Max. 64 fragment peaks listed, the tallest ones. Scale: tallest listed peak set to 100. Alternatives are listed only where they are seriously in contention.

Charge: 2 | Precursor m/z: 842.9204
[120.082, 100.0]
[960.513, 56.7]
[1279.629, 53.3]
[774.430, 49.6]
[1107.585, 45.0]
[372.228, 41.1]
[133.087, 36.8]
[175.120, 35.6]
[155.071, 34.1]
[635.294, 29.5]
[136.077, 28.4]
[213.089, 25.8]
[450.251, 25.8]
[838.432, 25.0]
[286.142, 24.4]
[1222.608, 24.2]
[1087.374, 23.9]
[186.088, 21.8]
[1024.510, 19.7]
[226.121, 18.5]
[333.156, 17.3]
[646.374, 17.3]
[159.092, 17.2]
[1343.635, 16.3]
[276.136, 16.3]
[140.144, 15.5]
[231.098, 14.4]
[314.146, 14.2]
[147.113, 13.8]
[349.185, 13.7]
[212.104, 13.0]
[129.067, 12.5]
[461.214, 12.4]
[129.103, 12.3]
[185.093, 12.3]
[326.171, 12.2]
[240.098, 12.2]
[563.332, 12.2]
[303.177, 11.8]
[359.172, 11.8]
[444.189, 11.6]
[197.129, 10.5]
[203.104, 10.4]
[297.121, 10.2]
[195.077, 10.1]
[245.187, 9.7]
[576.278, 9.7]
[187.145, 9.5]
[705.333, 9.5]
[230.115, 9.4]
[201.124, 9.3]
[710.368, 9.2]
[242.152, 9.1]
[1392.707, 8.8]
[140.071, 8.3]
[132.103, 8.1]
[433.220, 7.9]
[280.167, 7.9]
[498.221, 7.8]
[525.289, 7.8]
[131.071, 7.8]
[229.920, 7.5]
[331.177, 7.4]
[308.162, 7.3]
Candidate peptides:
1) AGTFQAFEQFGQQLL (confidence 0.70)
2) something unlisted (confidence 0.30)
Precursor neutral mass: 1683.826 Da
Marked peaks: {"immonium F": 120.08, "b2": 129.07, "y1": 132.10, "b3-H2O": 212.10, "b3": 230.12, "y2": 245.19, "b4-H2O": 359.17, "b6": 576.28, "b7-H2O": 705.33}

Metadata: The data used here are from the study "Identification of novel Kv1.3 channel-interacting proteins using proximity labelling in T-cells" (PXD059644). Sample from Homo sapiens. Conditions of this sample: strain: Jurkat clone E6-1; material: cells; medium: RPMI-1640 with 10% FBS. Cleaved with trypsin. MS/MS acquired on Q Exactive. Processing: isotope clusters collapsed and converted to charge 1; other peaks left as measured.